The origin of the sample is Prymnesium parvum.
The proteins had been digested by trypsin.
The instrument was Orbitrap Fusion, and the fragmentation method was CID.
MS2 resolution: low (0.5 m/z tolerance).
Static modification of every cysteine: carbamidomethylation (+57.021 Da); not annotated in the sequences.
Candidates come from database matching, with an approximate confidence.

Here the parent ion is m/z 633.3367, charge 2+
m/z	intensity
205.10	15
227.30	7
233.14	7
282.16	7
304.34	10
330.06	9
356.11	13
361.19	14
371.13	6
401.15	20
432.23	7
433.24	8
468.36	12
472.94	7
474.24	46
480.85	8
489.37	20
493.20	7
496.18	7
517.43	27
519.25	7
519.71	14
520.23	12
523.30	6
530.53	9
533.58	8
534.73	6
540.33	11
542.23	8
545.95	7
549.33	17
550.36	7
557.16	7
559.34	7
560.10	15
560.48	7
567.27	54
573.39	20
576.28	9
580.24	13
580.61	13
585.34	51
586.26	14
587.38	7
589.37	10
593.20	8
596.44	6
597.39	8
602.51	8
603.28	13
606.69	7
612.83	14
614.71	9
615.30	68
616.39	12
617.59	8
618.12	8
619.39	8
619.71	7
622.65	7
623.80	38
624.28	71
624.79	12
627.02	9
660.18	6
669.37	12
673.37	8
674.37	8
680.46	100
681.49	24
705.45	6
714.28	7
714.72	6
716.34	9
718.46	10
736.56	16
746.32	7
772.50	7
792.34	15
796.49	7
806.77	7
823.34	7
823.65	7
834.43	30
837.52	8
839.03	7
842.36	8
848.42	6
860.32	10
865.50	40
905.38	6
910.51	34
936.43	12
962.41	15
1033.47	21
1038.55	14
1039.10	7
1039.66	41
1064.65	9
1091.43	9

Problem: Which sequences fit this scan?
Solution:
1. LLESSYVGIER (confident)

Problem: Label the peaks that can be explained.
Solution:
| m/z | ion |
|---|---|
| 304.34 | y2 |
| 474.24 | y4 |
| 573.39 | y5 |
| 736.56 | y6 |
| 823.34 | y7 |
| 910.51 | y8 |
| 1039.66 | y9 |
| 227.30 | b2 |
| 356.11 | b3 |
| 792.34 | b7 |
| 962.41 | b9 |
| 1091.43 | b10 |
| 718.46 | y6-H2O |
| 624.28 | prec-H2O(2+) |

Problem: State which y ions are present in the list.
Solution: y2, y4, y5, y6, y7, y8 and y9.

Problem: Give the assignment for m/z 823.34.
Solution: The annotation at m/z 823.34 is y7, which stands for the last 7 residues (SYVGIER), charge 1+.

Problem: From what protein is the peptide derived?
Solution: TFIIE beta domain-containing protein (AB1Y20_007461, A0AB34IX46), residues 183 to 193.